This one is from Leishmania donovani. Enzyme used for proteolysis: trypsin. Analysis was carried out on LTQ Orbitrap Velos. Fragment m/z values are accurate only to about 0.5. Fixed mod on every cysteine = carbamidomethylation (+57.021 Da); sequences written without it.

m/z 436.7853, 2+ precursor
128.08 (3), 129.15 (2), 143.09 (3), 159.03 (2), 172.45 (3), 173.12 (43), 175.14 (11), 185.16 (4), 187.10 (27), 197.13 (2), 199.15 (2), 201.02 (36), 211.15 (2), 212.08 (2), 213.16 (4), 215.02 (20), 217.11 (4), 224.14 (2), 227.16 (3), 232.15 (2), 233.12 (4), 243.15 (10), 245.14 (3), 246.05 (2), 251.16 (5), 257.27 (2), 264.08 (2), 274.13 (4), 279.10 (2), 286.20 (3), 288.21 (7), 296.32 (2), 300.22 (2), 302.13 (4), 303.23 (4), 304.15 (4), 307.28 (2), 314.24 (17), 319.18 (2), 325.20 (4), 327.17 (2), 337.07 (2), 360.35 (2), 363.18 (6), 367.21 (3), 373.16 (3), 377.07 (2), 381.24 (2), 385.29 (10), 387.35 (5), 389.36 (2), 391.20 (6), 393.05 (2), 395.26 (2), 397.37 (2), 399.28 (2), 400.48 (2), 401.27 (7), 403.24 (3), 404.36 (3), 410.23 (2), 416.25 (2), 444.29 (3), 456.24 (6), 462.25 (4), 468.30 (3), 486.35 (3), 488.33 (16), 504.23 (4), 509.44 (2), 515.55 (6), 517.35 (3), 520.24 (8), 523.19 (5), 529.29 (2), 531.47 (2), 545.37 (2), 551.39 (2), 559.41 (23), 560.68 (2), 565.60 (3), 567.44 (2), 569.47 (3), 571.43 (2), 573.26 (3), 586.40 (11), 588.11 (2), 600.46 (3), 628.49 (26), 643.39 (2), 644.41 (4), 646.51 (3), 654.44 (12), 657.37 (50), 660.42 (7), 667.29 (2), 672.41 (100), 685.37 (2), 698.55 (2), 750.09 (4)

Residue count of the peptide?
Its length is 8 residues.

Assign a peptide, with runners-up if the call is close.
TVLATVLR - 99%

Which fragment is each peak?
y6 at 672.41, a2 at 173.12, b2 at 201.02, y5 at 559.41, b3 at 314.24, y4 at 488.33, y6-H2O at 654.44, y1 at 175.14, b4 at 385.29, y2 at 288.21, y3 at 387.35, b5 at 486.35, b4-H2O at 367.21, b5-H2O at 468.30, a3 at 286.20, b7 at 698.55

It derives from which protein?
Cytochrome P450 family protein (CGC21_0710, A0A3S7WRS7), residues 434 to 441 (other genes whose proteins hold it: 2).

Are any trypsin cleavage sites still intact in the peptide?
Zero.

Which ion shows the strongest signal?
Peak at m/z 672.41, assigned y6: the last 6 residues (LATVLR), charge 1+.

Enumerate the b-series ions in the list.
b2, b3, b4, b5 and b7.